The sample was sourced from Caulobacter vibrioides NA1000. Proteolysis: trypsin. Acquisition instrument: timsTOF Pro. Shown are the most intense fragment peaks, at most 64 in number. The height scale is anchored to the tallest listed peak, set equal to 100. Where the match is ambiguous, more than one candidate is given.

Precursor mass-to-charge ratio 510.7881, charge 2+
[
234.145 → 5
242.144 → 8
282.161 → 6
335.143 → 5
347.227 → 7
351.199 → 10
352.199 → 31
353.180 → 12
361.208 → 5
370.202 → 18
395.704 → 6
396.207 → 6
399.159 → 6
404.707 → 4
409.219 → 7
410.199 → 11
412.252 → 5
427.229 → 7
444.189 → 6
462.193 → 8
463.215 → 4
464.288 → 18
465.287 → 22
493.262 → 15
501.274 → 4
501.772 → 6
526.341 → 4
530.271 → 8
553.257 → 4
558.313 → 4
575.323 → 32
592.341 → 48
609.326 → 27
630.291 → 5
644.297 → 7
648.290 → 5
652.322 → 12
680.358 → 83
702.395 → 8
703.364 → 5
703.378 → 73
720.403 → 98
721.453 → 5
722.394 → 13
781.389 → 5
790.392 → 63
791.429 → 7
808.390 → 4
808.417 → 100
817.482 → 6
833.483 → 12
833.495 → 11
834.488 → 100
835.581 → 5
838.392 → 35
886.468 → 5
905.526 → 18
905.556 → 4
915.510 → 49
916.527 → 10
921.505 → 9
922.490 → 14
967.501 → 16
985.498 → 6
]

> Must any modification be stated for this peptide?
No modifications to list.

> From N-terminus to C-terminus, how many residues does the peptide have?
It has 9 residues.

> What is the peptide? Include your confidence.
VLQAFDISK (very high)

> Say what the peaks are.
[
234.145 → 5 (y2)
242.144 → 8 (?)
282.161 → 6 (?)
335.143 → 5 (?)
347.227 → 7 (y3)
351.199 → 10 (?)
352.199 → 31 (?)
353.180 → 12 (?)
361.208 → 5 (?)
370.202 → 18 (?)
395.704 → 6 (y7-H2O^2)
396.207 → 6 (y7-NH3^2)
399.159 → 6 (?)
404.707 → 4 (y7^2)
409.219 → 7 (?)
410.199 → 11 (?)
412.252 → 5 (b4)
427.229 → 7 (?)
444.189 → 6 (?)
462.193 → 8 (internal QAFD)
463.215 → 4 (internal FDIS)
464.288 → 18 (?)
465.287 → 22 (?)
493.262 → 15 (?)
501.274 → 4 (?)
501.772 → 6 (?)
526.341 → 4 (?)
530.271 → 8 (?)
553.257 → 4 (?)
558.313 → 4 (?)
575.323 → 32 (?)
592.341 → 48 (?)
609.326 → 27 (y5)
630.291 → 5 (?)
644.297 → 7 (?)
648.290 → 5 (?)
652.322 → 12 (?)
680.358 → 83 (y6)
702.395 → 8 (?)
703.364 → 5 (?)
703.378 → 73 (?)
720.403 → 98 (?)
721.453 → 5 (?)
722.394 → 13 (?)
781.389 → 5 (?)
790.392 → 63 (?)
791.429 → 7 (?)
808.390 → 4 (?)
808.417 → 100 (y7)
817.482 → 6 (?)
833.483 → 12 (?)
833.495 → 11 (?)
834.488 → 100 (?)
835.581 → 5 (?)
838.392 → 35 (?)
886.468 → 5 (?)
905.526 → 18 (?)
905.556 → 4 (?)
915.510 → 49 (?)
916.527 → 10 (?)
921.505 → 9 (y8)
922.490 → 14 (?)
967.501 → 16 (?)
985.498 → 6 (?)
]

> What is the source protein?
Translation initiation factor IF-2 (infB, Q9AC25), residues 918 to 926.

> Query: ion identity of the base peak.
The peak at m/z 808.417 is y7: the last 7 residues (QAFDISK), charge 1+.

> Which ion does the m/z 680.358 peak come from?
The peak at m/z 680.358 is assigned to y6, which represents the last 6 residues (AFDISK), charge 1+.

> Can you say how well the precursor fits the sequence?
The theoretical m/z is 510.7898, which gives an error of -3.4 ppm.